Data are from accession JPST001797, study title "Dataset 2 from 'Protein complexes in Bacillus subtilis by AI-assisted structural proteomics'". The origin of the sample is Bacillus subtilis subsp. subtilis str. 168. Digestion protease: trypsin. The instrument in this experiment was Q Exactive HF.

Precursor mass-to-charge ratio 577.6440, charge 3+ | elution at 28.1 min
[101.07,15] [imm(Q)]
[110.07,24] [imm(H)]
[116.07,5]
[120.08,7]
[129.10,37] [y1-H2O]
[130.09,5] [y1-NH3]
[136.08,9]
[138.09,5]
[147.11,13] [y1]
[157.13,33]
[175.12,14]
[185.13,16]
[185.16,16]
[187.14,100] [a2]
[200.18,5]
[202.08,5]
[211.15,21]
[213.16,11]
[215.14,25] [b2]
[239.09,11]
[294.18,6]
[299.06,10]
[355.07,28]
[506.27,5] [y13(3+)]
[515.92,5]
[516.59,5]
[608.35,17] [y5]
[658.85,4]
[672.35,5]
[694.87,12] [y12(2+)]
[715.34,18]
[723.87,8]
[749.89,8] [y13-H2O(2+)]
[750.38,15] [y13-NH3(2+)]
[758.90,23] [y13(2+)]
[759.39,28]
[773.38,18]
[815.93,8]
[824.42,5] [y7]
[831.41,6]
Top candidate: TLQSINHITDPNHIK
Confidence in the match: 90%
Modified residues: none; Molecular formula: C75H123N23O24; Monoisotopic mass: 1729.9111 Da; Precursor mass error: -0.6 ppm; Matched intensity: 50%; Species: Bacillus subtilis; Order not fixed by the main ion series: T1-L2, S4-I8, T9-D10, P11-I14